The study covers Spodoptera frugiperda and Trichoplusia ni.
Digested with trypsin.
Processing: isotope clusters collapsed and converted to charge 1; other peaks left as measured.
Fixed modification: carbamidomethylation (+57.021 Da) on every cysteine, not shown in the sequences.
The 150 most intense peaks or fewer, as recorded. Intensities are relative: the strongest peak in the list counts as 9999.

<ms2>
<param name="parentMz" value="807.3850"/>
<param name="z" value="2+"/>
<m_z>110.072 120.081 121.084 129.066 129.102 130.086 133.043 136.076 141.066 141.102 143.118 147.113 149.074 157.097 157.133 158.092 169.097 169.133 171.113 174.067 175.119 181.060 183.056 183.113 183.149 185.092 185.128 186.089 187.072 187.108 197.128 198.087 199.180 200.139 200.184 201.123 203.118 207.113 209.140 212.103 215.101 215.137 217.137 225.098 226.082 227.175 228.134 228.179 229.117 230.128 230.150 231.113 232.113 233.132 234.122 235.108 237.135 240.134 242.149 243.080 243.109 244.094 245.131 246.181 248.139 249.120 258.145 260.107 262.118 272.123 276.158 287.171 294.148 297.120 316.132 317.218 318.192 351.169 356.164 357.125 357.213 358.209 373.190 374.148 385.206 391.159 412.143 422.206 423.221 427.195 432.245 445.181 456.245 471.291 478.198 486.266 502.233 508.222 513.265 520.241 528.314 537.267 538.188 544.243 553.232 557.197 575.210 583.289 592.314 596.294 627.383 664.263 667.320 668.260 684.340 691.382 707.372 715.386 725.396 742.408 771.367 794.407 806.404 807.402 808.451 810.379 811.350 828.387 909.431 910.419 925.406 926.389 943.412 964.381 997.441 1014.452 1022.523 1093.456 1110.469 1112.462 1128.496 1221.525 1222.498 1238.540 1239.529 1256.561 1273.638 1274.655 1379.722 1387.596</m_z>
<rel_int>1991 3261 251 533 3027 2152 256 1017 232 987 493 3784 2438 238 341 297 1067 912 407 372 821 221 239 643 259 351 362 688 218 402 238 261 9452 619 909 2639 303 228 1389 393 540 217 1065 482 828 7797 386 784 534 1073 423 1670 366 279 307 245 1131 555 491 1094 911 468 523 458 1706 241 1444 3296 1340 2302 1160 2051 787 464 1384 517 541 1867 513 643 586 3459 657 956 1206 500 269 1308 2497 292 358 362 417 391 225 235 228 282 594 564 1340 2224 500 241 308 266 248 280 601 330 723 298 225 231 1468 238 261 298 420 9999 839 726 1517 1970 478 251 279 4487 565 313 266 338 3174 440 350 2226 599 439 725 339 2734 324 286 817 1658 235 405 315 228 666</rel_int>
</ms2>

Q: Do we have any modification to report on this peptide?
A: Modifications to report: none.

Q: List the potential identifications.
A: LLMQNADGSFNFEK
Conf.: confident, 99%
Runners-up: n/a

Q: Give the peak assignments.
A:
| m/z | ion |
|---|---|
| 120.081 | immonium F |
| 121.084 | immonium F iso1 |
| 129.102 | y1-H2O+ |
| 130.086 | y1-NH3+ |
| 147.113 | y1+ |
| 158.092 | internal-NA-CO |
| 186.089 | internal-NA |
| 187.072 | internal-AD |
| 199.180 | a2+ |
| 200.184 | a2+ iso1 |
| 207.113 | internal-SF-CO |
| 217.137 | internal-LM-CO |
| 227.175 | b2+ |
| 228.179 | b2+ iso1 |
| 232.113 | internal-MQ-CO |
| 234.122 | internal-FN-CO |
| 235.108 | internal-SF |
| 243.109 | internal-QN |
| 244.094 | internal-ADG |
| 245.131 | internal-LM |
| 258.145 | y2-H2O+ |
| 260.107 | internal-MQ |
| 262.118 | internal-FN |
| 276.158 | y2+ |
| 373.190 | internal-LMQ |
| 374.148 | internal-MQN |
| 391.159 | internal-NFE |
| 423.221 | y3+ |
| 520.241 | y4-NH3+ |
| 537.267 | y4+ |
| 583.289 | b5-NH3+ |
| 684.340 | y5+ |
| 771.367 | y6+ |
| 810.379 | y7-H2O+ |
| 828.387 | y7+ |
| 925.406 | y8-H2O+ |
| 926.389 | y8-NH3+ |
| 943.412 | y8+ |
| 1014.452 | y9+ |
| 1128.496 | y10+ |
| 1238.540 | y11-H2O+ |
| 1239.529 | y11-NH3+ |
| 1256.561 | y11+ |
| 1387.596 | y12+ |

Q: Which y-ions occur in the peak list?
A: y1, y2, y3, y4, y5, y6, y7, y8, y9, y10, y11 and y12.

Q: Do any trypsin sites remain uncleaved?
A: Zero.

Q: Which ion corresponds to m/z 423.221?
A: m/z 423.221, ion y3+, the last 3 residues (FEK), charge 1+.

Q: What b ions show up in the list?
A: b2.